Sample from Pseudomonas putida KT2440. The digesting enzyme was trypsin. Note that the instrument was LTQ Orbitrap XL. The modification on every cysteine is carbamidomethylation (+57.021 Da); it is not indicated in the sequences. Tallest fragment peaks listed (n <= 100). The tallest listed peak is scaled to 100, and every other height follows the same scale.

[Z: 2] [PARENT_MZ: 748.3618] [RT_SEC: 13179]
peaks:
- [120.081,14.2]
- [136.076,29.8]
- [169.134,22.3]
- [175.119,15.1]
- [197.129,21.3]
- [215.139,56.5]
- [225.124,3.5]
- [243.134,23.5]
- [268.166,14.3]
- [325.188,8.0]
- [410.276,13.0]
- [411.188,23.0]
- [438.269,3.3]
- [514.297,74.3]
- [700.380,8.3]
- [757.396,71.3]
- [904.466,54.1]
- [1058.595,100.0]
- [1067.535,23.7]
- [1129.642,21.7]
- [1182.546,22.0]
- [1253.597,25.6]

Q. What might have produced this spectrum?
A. ELADYFGWPLER
Estimated confidence: 99%

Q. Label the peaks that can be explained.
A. {"120.081": "immonium F", "136.076": "immonium Y", "175.119": "y(1)", "215.139": "a(2)", "225.124": "b(2)-H2O", "243.134": "b(2)", "411.188": "b(4)-H2O", "514.297": "y(4)", "700.380": "y(5)", "757.396": "y(6)", "904.466": "y(7)", "1067.535": "y(8)", "1182.546": "y(9)", "1253.597": "y(10)"}

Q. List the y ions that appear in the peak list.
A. y1, y4, y5, y6, y7, y8, y9 and y10.

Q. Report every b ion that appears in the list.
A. b2.

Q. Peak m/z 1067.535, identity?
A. The signal at m/z 1067.535 is annotated y(8): the last 8 residues (YFGWPLER), charge 1+.

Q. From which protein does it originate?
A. Glycosyl transferase WbpY (wbpY, Q88LX6), residues 158 to 169.